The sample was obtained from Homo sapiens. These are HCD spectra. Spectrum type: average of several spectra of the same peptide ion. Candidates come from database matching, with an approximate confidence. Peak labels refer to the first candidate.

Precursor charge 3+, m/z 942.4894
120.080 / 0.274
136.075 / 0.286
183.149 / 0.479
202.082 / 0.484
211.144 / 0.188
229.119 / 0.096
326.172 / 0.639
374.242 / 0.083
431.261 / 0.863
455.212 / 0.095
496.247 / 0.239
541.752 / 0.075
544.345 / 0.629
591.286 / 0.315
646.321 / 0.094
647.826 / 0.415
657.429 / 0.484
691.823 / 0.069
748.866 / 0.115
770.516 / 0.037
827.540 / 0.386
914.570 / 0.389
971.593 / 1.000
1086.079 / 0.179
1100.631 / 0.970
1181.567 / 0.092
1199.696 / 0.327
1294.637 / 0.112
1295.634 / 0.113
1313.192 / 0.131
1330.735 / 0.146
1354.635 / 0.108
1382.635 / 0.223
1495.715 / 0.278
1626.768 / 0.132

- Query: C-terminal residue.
  Lysine, symbol K.

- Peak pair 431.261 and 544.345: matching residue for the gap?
  They sit 113.084 apart, and that matches leucine or isoleucine (L/I) (residue mass 113.084).

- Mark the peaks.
  374.242 (y3) | 431.261 (y4) | 544.345 (y5) | 657.429 (y6) | 770.516 (y7) | 827.540 (y8) | 914.570 (y9) | 971.593 (y10) | 1100.631 (y11) | 1199.696 (y12) | 1330.735 (y13) | 202.082 (b2) | 1382.635 (b12) | 691.823 (b12++) | 1495.715 (b13) | 1626.768 (b14) | 496.247 (b9-NH3++) | 1354.635 (a12) | 183.149 (int. PL-CO) | 211.144 (int. PL) | 229.119 (int. LD) | 326.172 (int. PLD) | 455.212 (int. PLDE)

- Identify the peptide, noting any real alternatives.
  SNPLDEPVRDC(cam)VLMVEGSGLLLGNLK
Confidence in the match: 0.99
Close rivals: nothing close